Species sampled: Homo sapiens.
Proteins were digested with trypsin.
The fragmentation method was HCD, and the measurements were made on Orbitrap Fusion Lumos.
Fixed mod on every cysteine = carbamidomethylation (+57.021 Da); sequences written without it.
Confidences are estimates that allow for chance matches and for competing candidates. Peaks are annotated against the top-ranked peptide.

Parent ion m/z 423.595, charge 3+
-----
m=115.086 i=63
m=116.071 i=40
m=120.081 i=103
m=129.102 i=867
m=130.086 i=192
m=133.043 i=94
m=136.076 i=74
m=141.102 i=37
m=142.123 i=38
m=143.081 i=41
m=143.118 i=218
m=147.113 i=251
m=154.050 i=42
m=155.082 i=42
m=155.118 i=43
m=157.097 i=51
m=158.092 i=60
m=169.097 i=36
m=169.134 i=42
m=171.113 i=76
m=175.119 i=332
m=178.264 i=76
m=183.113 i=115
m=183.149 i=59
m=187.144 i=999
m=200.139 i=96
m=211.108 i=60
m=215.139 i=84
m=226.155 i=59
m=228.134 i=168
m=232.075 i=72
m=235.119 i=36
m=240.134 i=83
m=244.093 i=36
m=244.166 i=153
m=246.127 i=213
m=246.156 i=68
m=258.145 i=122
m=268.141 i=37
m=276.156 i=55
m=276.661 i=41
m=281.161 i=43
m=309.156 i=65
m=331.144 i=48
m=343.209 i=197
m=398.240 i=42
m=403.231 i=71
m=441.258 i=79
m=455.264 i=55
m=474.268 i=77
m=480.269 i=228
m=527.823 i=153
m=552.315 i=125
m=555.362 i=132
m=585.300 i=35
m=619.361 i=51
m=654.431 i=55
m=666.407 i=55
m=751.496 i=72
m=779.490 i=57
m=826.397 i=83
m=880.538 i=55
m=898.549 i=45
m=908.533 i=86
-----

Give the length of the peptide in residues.
Its length is 11 residues.

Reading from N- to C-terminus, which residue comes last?
Lysine, K.

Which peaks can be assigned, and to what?
147.11: y1, 276.16: y2, 898.55: y7, 527.82: y9^2, 215.14: b2, 880.54: b8, 129.10: y1-H2O, 130.09: y1-NH3, 258.15: y2-H2O, 187.14: a2, 244.17: a3, 398.24: internal-LGVQ, 441.26: internal-GVQR

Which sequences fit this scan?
{"TLGVQRPKLEK": "almost certain, 99%"}

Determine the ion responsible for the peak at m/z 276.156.
Assignment for m/z 276.156: y2, i.e. the last 2 residues (EK), charge 1+.